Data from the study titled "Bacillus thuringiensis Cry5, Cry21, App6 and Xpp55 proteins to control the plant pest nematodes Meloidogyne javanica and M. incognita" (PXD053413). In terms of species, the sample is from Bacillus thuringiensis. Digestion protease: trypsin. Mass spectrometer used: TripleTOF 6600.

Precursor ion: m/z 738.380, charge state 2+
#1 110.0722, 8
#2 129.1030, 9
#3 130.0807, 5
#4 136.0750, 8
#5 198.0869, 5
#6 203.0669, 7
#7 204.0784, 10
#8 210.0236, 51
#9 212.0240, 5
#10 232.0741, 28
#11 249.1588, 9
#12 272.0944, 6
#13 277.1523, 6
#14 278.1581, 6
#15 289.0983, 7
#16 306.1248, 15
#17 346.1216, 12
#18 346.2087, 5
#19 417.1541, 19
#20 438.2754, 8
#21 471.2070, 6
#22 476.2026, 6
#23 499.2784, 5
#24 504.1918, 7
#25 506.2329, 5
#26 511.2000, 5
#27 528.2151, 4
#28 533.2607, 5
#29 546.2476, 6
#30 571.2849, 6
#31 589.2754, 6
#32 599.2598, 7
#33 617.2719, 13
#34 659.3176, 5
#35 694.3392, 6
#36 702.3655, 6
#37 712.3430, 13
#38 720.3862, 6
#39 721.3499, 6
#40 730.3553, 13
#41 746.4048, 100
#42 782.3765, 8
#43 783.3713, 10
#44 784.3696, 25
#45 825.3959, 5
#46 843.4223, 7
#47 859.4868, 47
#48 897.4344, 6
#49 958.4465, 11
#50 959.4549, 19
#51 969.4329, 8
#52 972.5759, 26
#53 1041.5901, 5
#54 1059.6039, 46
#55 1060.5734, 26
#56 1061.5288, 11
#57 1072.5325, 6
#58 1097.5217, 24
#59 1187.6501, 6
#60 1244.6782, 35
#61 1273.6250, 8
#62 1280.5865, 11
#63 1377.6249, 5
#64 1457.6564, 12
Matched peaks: 346.2087 y4, 746.4048 y8, 859.4868 y9, 972.5759 y10, 1059.6039 y11, 1187.6501 y12, 1244.6782 y13, 232.0741 b2, 289.0983 b3, 417.1541 b4, 504.1918 b5, 617.2719 b6, 730.3553 b7, 129.1030 y1-H2O, 1041.5901 y11-H2O, 694.3392 y14-NH3(2+), 599.2598 b6-H2O, 712.3430 b7-H2O, 204.0784 a2, 589.2754 a6, 702.3655 a7
Proposed peptide: AC(cam)GQSIIPTTTGAAK - very high
Mods: carbamidomethylation on C2
Elemental formula: C61H106N18O22S
Monoisotopic mass: 1474.7450 Da
Bond coverage: 7 of 14
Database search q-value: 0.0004
Observed mass: 1474.745 Da
Order not fixed by the main ion series: A1-C2, P8-T11, G12-K15